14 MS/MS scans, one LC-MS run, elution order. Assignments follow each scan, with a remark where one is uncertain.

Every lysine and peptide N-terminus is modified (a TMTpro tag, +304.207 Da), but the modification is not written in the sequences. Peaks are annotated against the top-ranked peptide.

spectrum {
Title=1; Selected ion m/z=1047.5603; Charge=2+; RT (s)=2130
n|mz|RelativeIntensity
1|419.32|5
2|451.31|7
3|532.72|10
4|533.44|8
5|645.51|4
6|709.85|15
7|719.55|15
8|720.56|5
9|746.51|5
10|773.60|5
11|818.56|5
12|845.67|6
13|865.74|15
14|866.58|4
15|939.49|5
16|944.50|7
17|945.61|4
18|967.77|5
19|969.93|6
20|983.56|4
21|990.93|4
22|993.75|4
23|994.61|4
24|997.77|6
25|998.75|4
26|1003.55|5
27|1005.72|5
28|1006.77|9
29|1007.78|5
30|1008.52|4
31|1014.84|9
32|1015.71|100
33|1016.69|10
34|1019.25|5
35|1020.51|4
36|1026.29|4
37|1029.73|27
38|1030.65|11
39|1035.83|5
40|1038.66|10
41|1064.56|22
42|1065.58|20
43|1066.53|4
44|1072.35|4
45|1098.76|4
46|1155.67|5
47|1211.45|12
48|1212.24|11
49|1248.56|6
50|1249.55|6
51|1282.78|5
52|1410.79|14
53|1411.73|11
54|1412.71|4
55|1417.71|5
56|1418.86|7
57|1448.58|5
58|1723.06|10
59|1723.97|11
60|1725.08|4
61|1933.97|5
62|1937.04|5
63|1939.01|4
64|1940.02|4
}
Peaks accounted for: {"y1": 451.31, "y8": 1248.56, "y10": 1448.58, "b1": 419.32, "b3": 645.51, "b4": 746.51, "b5": 845.67, "b7-H2O": 1015.71, "a7": 1005.72}
Peptide call: NLLTVTSSDEM[+15.9949]MK with an M+1 precursor
Posterior probability: 65%
Also possible: NLLTVTSSDEMM[+15.9949]K with an M+1 precursor, probability 35%
Organism: Homo sapiens

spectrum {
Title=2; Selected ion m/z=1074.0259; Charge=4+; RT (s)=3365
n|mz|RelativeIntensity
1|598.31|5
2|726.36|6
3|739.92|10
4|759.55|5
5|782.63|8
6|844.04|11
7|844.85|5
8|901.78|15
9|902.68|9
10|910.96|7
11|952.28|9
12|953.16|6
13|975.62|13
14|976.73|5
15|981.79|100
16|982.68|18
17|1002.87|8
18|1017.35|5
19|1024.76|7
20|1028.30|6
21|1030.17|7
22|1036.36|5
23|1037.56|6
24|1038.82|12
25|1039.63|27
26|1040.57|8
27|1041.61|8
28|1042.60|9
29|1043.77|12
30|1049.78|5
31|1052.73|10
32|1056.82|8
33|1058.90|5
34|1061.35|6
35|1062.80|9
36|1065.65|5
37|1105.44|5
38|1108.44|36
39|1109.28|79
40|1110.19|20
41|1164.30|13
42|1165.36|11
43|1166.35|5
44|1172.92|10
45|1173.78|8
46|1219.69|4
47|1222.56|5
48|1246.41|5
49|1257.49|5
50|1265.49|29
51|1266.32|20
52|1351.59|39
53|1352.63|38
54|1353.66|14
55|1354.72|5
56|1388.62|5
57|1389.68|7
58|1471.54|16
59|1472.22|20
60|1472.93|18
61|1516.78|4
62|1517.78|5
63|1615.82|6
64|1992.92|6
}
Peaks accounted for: {"y10++": 952.28, "y14++": 1172.92, "y16++": 1265.49, "y20++": 1472.22, "y20+++": 981.79, "y21+++": 1024.76, "y22+++": 1043.77, "y23+++": 1062.80, "b7": 1037.56, "b8": 1108.44, "b10": 1222.56, "b11": 1351.59, "b17++": 975.62, "b18++": 1039.63, "b22++": 1246.41, "y16+++ or y8-H2O++": 844.04, "y9++ or b16-H2O++": 901.78, "b11 M+1": 1352.63}
Peptide call: DGDTQTDAGGEPDSLGQ[+0.9840]QPTDTPYEWDLDKK
Posterior probability: 35%
Also possible: DGDTQ[+0.9840]TDAGGEPDSLGQQPTDTPYEWDLDKK, probability 10%; DGDTQTDAGGEPDSLGQQ[+0.9840]PTDTPYEWDLDKK, probability 10%; DGDTQTDAGGEPDSLGQQPTDTPYEWDLDKK with an M+1 precursor, probability 10%

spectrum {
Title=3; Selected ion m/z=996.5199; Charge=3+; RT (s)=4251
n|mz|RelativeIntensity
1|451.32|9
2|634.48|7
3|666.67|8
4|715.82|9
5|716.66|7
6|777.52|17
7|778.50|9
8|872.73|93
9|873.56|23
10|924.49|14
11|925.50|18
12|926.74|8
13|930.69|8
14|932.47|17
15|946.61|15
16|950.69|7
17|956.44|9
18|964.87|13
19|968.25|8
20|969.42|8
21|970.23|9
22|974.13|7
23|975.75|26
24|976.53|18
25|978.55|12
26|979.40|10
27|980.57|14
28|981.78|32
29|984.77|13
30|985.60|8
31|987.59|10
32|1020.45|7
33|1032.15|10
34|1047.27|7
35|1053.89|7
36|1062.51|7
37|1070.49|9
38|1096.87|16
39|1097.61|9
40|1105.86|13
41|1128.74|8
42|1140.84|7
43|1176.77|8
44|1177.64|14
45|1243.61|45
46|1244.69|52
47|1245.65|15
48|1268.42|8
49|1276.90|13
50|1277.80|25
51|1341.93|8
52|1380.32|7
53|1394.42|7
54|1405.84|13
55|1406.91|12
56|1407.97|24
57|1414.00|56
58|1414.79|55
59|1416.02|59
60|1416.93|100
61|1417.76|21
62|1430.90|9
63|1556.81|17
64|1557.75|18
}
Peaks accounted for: {"y7": 777.52, "y8": 924.49, "y11": 1243.61, "y14": 1556.81, "y22++": 1177.64, "b3": 634.48, "b14++": 872.73, "b15++": 946.61, "b16++": 981.78, "b23-H2O++": 1341.93, "a6": 978.55, "y7 M+1": 778.50, "y14 M+1": 1557.75}
Peptide call: ETVSQ[+0.9840]RPGATVPTDFATFPSSAFLR
Posterior probability: 85%
Organism: Homo sapiens

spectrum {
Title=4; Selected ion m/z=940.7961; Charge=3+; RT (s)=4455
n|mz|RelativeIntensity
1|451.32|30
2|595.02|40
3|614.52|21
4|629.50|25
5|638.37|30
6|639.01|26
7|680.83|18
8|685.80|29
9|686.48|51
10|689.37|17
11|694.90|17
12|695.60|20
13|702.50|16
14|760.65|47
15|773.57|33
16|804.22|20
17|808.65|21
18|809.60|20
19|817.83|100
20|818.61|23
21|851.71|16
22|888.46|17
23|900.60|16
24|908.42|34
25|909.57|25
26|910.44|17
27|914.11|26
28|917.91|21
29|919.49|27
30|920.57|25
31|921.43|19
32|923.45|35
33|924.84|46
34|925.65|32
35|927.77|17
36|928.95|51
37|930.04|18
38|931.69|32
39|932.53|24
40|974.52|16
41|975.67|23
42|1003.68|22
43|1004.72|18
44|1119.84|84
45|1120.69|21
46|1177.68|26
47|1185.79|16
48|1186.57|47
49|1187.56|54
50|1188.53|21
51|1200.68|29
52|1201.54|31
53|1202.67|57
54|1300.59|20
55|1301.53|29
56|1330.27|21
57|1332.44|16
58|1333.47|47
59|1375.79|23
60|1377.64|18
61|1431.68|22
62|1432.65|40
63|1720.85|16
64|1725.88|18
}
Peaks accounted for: {"y7": 974.52, "y9": 1186.57, "y10": 1300.59, "y11": 1431.68, "b4": 702.50, "b5": 773.57, "b8++": 595.02, "b9++": 638.37, "b10++": 694.90, "b11++": 760.65, "b12++": 817.83, "b14++": 923.45, "y3-H2O": 451.32, "b6-NH3": 919.49, "b12-H2O++": 808.65}
Peptide call: ANIVAYHDSIMNPDYNVEFFR with an M+1 precursor
Posterior probability: 75%
Also possible: ANIVAYHDSIMNPDYN[+0.9840]VEFFR, probability 10%
Organism: Homo sapiens

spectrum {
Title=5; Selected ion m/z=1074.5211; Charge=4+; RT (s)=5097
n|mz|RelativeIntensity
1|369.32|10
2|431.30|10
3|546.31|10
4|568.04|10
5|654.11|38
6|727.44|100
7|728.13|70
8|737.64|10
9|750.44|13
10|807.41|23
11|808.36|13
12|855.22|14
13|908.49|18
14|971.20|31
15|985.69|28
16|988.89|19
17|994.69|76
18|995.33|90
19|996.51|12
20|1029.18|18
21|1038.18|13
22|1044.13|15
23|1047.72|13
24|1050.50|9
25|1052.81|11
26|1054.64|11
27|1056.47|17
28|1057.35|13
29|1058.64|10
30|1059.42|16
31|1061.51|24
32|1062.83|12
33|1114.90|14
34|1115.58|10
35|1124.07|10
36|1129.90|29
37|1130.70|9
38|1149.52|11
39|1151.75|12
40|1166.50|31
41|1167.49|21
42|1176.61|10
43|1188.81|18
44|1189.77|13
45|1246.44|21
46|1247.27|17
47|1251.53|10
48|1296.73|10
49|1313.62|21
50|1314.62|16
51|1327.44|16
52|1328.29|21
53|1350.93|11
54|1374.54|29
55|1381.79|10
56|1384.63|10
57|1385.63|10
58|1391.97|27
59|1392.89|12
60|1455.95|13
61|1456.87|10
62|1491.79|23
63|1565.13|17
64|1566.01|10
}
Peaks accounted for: {"y4": 431.30, "y5": 546.31, "y7": 750.44, "y8": 807.41, "y9": 908.49, "y10": 995.33, "y12": 1166.50, "y13": 1313.62, "y14": 1384.63, "b1": 737.64, "b1++": 369.32, "b6++": 568.04, "b8++": 654.11, "b9++": 727.44, "b12++": 855.22, "b15++": 985.69, "b16++": 1029.18, "b18++": 1115.58, "b19++": 1188.81, "b20++": 1246.44, "b22++": 1391.97, "b23++": 1455.95, "b25++": 1565.13, "y12-NH3": 1149.52, "y8 M+1": 808.36, "y10 M+1": 996.51, "y12 M+1": 1167.49, "y13 M+1": 1314.62, "y14 M+1": 1385.63}
Peptide call: KPGAGDTAFPGTGGFSATFDYQQAFGNSTGGFDGQAR with an M+1 precursor
Posterior probability: 35%
Also possible: KPGAGDTAFPGTGGFSATFDYQ[+0.9840]QAFGNSTGGFDGQAR, probability 15%; KPGAGDTAFPGTGGFSATFDYQQ[+0.9840]AFGNSTGGFDGQAR, probability 15%; KPGAGDTAFPGTGGFSATFDYQQAFGN[+0.9840]STGGFDGQAR, probability 10%

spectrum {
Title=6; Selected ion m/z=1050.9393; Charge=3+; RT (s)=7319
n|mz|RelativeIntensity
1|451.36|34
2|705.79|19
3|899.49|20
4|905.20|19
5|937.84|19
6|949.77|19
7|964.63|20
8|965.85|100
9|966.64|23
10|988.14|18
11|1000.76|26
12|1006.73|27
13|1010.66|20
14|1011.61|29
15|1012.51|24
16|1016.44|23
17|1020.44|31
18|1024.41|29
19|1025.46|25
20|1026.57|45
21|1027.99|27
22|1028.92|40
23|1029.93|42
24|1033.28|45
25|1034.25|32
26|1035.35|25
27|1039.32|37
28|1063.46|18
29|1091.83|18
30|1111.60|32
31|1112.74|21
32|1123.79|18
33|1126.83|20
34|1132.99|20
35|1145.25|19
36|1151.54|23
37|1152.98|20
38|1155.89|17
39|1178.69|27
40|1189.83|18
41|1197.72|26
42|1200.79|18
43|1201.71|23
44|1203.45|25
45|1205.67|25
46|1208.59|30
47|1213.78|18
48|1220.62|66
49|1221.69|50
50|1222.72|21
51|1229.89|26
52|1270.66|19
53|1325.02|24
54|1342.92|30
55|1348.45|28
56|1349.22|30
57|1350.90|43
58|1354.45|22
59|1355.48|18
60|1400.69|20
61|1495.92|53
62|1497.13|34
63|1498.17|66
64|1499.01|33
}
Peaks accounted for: {"y1": 451.36, "y7": 1123.79, "y8": 1220.62, "y11++": 905.20, "y13++": 1020.44, "y17++": 1205.67, "y18++": 1270.66, "b6": 899.49, "b8": 1111.60, "b13++": 965.85, "b17-H2O++": 1155.89, "b8 M+1": 1112.74, "y8 M+1": 1221.69}
Peptide call: SFAMSAVITEGVKPTLSELEK with an M+1 precursor
Posterior probability: 40%

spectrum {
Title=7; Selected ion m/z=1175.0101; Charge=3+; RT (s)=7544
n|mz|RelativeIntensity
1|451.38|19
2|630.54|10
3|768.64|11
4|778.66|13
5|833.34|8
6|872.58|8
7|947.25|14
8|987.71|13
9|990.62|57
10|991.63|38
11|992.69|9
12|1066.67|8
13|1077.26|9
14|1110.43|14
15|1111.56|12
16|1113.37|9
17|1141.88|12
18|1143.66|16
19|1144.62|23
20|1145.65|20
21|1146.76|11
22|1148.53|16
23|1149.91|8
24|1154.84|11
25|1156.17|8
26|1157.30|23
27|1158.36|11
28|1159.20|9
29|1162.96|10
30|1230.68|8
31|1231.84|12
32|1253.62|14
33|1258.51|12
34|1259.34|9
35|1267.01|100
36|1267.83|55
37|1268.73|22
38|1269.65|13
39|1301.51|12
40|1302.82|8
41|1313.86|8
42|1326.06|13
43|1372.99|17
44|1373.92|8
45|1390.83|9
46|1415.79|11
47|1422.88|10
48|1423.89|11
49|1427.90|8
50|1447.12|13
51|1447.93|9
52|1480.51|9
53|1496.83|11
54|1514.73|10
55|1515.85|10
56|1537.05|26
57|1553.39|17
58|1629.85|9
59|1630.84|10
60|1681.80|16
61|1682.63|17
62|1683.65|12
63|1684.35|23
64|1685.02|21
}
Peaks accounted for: {"y1": 451.38, "y4": 778.66, "y6": 990.62, "y7": 1422.88, "y8++": 768.64, "y9++": 833.34, "y11++": 947.25, "y19++": 1390.83, "y21++": 1496.83, "y22++": 1553.39, "b3": 630.54, "b5": 872.58, "b6": 987.71, "b8": 1231.84, "b9": 1302.82, "b12": 1630.84, "b17++": 1267.01, "b20++": 1423.89, "b21++": 1480.51, "b22++": 1537.05, "y6 M+1": 991.63}
Peptide call: LLVLEDEN[+0.9840]ANVDEVELKPDTLIK
Posterior probability: 55%
Also possible: LLVLEDENAN[+0.9840]VDEVELKPDTLIK, probability 20%

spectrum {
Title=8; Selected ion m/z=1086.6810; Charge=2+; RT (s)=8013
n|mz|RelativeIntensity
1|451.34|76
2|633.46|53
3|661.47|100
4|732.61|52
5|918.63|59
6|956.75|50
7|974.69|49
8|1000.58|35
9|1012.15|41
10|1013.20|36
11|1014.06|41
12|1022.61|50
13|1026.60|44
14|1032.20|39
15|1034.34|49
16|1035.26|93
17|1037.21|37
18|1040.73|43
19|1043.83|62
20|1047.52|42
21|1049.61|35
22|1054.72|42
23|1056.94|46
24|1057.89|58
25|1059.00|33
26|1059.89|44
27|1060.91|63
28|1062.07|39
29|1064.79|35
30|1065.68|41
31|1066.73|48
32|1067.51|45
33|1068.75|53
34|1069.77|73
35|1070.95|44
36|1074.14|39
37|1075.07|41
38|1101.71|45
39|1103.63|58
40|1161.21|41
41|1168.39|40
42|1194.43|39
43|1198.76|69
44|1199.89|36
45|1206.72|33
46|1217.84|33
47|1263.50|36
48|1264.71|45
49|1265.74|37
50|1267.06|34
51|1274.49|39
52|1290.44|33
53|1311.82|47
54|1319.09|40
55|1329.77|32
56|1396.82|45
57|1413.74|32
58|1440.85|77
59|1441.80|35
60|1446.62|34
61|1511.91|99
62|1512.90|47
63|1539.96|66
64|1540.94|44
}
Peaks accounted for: {"y1": 451.34, "y3": 661.47, "y4": 732.61, "y6": 974.69, "y7": 1103.63, "y9": 1329.77, "y11": 1539.96, "b3": 633.46, "b6": 956.75, "b7": 1069.77, "b8": 1198.76, "b9": 1311.82, "b10": 1440.85, "b11": 1511.91, "b7 M+1": 1070.95, "b8 M+1": 1199.89, "b10 M+1": 1441.80, "b11 M+1": 1512.90, "y11 M+1": 1540.94}
Peptide call: LSQPILLELEAPLK
Posterior probability: 99%

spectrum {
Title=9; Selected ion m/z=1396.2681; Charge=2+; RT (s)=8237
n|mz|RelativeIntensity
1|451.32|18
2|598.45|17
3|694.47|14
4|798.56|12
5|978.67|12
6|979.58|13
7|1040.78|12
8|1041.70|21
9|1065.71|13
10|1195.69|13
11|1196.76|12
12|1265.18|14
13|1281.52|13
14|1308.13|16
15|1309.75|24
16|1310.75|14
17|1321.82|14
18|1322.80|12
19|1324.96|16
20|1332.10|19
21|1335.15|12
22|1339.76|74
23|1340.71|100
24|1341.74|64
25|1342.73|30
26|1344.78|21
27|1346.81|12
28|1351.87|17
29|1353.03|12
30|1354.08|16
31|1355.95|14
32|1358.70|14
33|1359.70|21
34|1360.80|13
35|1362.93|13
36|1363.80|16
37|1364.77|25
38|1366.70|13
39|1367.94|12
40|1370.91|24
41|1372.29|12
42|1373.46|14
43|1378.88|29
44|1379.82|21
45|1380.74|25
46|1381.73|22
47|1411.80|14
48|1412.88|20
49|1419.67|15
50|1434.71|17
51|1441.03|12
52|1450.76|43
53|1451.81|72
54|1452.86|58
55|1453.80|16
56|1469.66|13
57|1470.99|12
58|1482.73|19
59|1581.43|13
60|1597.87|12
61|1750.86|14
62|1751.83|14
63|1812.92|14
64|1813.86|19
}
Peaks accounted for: {"y1": 451.32, "y2": 598.45, "y4": 798.56, "y6": 1040.78, "y9": 1339.76, "y14": 1812.92, "b3": 694.47, "b6": 978.67, "b7": 1065.71, "b9": 1309.75, "b10": 1380.74, "b11": 1451.81, "b14": 1750.86, "b10-NH3": 1363.80, "b11-NH3": 1434.71, "b9 M+1": 1310.75, "b10 M+1": 1381.73, "b11 M+1": 1452.86, "b14 M+1": 1751.83, "y14 M+1": 1813.86}
Peptide call: LYIGNLSEN[+0.9840]AAPSDLESIFK with an M+1 precursor
Posterior probability: 80%
Also possible: LYIGN[+0.9840]LSENAAPSDLESIFK with an M+1 precursor, probability 5%
Organism: Homo sapiens

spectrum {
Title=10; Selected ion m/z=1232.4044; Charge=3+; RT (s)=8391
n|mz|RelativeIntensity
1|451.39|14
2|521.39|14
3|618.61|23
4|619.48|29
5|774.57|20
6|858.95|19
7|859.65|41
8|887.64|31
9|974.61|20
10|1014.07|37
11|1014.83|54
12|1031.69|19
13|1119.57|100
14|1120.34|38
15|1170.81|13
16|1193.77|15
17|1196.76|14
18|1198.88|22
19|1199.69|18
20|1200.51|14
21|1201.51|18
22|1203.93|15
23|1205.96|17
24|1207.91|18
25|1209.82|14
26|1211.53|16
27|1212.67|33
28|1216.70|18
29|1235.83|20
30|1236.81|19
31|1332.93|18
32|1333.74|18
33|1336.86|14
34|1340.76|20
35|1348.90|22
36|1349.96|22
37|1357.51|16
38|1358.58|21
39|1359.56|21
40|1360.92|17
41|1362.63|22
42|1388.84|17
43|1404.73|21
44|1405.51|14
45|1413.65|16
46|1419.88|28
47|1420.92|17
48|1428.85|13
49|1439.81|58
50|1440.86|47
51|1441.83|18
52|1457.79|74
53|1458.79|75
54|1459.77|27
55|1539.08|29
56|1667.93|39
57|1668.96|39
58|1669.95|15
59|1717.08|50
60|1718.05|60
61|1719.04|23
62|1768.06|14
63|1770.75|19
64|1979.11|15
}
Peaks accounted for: {"y1": 451.39, "y3": 619.48, "y6": 1235.83, "y6++": 618.61, "y7": 1348.90, "y8": 1419.88, "y11": 1717.08, "y11++": 858.95, "y14++": 1014.83, "y16++": 1119.57, "y20++": 1332.93, "y22++": 1404.73, "b4": 774.57, "b5": 887.64, "b6": 974.61, "b7": 1031.69, "b11": 1457.79, "b13": 1667.93, "b16": 1979.11, "b24++": 1539.08, "b10-H2O": 1340.76, "b11-H2O": 1439.81, "y6 M+1": 1236.81, "y7 M+1": 1349.96, "y8 M+1": 1420.92, "b11-H2O M+1": 1440.86, "b11 M+1": 1458.79, "b13 M+1": 1668.96, "y11 M+1": 1718.05}
Peptide call: NLLEISGPETVPLPN[+0.9840]VPSIALPSKPAK
Posterior probability: 50%
Also possible: NLLEISGPETVPLPNVPSIALPSKPAK with an M+1 precursor, probability 35%
Organism: Homo sapiens

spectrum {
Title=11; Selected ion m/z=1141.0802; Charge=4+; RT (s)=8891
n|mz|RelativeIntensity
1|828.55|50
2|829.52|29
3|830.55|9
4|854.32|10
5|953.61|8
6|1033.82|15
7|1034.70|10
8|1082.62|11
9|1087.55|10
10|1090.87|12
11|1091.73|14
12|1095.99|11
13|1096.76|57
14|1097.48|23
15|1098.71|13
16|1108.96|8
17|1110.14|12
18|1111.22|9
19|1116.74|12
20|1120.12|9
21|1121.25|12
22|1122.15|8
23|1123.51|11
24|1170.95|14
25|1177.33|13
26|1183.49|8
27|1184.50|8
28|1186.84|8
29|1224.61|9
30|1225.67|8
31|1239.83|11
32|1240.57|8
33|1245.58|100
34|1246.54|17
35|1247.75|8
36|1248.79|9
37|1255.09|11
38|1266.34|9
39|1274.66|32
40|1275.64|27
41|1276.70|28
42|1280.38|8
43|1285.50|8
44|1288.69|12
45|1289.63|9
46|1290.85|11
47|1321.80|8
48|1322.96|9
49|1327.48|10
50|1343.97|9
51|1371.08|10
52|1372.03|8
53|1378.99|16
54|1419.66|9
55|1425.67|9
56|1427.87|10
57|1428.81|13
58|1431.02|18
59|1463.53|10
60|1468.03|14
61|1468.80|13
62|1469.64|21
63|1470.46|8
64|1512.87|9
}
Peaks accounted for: {"y7": 828.55, "y11": 1274.66, "b5": 953.61, "b6": 1082.62, "b10": 1512.87, "b19++": 1321.80, "b21++": 1427.87, "y7 M+1": 829.52, "y11 M+1": 1275.64}
Peptide call: FQEMIETTLDMDQVENHEFLVKPSFDPNLSELR with an M+1 precursor
Posterior probability: 50%
Also possible: FQEMIETTLDMDQVEN[+0.9840]HEFLVKPSFDPNLSELR, probability 20%; FQEMIETTLDMDQVENHEFLVKPSFDPN[+0.9840]LSELR, probability 5%

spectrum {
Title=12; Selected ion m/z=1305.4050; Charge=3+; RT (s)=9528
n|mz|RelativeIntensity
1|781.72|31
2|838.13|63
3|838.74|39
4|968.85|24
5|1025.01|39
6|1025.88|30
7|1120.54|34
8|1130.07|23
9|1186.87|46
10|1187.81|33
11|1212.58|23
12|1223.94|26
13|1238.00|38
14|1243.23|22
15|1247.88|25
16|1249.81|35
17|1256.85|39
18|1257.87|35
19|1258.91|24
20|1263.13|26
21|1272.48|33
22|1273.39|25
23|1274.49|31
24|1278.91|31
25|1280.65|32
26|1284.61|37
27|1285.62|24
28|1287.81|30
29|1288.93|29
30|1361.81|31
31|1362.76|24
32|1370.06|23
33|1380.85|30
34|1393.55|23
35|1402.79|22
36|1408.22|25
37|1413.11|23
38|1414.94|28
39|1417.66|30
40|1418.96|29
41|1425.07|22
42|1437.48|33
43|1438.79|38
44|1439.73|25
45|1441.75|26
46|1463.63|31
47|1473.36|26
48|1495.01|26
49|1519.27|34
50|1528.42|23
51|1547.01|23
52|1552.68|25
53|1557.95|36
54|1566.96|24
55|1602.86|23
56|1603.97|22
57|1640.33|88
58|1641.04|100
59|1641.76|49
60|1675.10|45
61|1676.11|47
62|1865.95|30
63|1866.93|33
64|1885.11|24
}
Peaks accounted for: nothing assigned
Peptide call: unassigned

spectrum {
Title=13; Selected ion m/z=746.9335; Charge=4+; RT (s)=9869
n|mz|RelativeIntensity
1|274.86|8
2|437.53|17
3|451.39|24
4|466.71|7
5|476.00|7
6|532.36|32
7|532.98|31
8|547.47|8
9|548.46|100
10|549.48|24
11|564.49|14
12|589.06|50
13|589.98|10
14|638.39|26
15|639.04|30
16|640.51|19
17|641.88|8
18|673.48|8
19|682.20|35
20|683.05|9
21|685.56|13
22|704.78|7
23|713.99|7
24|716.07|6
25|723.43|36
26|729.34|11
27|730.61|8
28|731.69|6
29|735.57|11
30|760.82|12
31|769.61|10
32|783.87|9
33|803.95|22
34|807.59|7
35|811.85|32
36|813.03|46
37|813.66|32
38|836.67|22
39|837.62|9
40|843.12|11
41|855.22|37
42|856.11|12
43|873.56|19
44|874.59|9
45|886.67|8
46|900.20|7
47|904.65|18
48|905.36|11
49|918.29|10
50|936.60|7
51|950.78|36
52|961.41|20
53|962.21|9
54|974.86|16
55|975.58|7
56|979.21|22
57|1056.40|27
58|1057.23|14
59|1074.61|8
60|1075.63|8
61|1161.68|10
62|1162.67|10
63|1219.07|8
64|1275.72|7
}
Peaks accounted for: {"y1": 451.39, "y2": 548.46, "y2++": 274.86, "y5": 873.56, "y5++": 437.53, "y11++": 811.85, "y12++": 855.22, "y13++": 904.65, "y14++": 961.41, "y16++": 1074.61, "b4": 735.57, "b6": 950.78, "b6++": 476.00, "b8++": 589.06, "b9": 1275.72, "b10++": 682.20, "b11++": 730.61, "b14++": 918.29, "b15++": 974.86, "b16++": 1056.40, "b19++": 1219.07, "b5 or b13++": 836.67, "y5 M+1": 874.59}
Peptide call: IMDATNILVSPLVYLYPDIPK with an M+1 precursor
Posterior probability: 99%
Organism: Homo sapiens

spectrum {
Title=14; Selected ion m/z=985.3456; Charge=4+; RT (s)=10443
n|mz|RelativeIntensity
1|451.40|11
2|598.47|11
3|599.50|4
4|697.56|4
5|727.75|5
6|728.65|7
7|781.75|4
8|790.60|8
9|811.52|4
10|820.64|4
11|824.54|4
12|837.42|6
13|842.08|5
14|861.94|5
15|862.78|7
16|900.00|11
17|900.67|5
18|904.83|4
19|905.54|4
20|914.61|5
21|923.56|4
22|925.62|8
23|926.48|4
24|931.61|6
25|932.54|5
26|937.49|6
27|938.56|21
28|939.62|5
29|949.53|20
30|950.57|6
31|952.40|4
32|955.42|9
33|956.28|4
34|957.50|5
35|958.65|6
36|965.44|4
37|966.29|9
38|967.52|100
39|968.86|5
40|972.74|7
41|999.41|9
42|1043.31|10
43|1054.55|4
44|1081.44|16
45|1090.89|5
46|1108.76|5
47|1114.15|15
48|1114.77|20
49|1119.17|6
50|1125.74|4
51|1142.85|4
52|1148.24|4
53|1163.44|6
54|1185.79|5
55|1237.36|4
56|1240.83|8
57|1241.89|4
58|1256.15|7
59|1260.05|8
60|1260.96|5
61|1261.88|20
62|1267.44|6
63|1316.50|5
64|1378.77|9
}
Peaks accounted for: {"y1": 451.40, "y2": 598.47, "y3": 697.56, "y4": 811.52, "y5": 925.62, "y7": 1125.74, "y8": 1240.83, "y16++": 1185.79, "b12++": 955.42, "b16+++": 900.00, "b17+++": 938.56, "b21+++": 1081.44, "b22+++": 1114.15, "b20+++ or y20-NH3+++": 1043.31, "y2 M+1": 599.50, "y5 M+1": 926.48, "y8 M+1": 1241.89}
Peptide call: FLQTIKDIASAIKELLDTVNNVFK with an M+1 precursor
Posterior probability: 95%
Organism: Homo sapiens

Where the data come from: This one is from Homo sapiens. The sample: strain: HEK293T; material: cultured cells; extract: AHA-labelled newly synthesized proteins, streptavidin enrichment. Digestion enzyme: trypsin. Recorded with CID fragmentation (instrument: Orbitrap Fusion Lumos). Fragment m/z values are accurate only to about 0.5.